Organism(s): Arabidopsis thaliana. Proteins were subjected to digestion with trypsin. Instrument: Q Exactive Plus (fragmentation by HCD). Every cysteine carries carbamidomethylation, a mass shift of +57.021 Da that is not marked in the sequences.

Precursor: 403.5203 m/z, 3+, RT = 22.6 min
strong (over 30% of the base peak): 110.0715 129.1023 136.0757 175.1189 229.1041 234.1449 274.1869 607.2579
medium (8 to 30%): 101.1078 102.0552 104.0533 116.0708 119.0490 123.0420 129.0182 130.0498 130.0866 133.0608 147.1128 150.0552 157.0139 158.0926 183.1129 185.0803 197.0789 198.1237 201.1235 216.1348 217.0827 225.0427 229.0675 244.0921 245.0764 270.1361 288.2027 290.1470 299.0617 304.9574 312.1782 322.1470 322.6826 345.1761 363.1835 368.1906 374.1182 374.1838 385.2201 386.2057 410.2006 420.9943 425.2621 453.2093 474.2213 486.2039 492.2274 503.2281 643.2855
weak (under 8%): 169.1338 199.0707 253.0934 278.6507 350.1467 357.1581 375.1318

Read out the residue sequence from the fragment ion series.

The neutral mass is 1207.539 Da for the 3+ precursor at m/z 403.5203.

For the y series, read from the C-terminus and start from water plus a proton (19.018):
y1 147.1128: +128.0950 = K
y2 234.1449: +87.0321 = S
y3 363.1835: +129.0386 = E
y4 492.2274: +129.0439 = E
y5 607.2579: +115.0305 = D
Intact peptide (MH+) less the final y ion: 601.29 = an unassigned stretch

Starting from a proton (1.007), the b series reads from the N-terminus:
b 374.1838: +373.1765 = an unassigned stretch
b 503.2281: +129.0443 = E

The complement of y 607.2579 lies 99.07 from b 503.2281: V

What the steps support is <373.1765>EVDEESK; they leave the rest open.

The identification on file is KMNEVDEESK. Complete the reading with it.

KMN accounts for the 373.1765 gap (calc. 373.178).
Peptide mass: 1207.539 Da (calculated).

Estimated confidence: 0.99
What each peak is: y1 at 147.11, y2 at 234.14, y3 at 363.18, y4 at 492.23, y5 at 607.26, b3 at 374.18, b4 at 503.23, y1-18 at 129.10, y1-17 at 130.09, y2-18 at 216.13, y3-18 at 345.18, y4-18 at 474.22, b3-17 at 357.16, b4-17 at 486.20, a1 at 101.11, internal DEE at 374.12, internal MNE at 375.13, imm(E) at 102.06, imm(M) at 104.05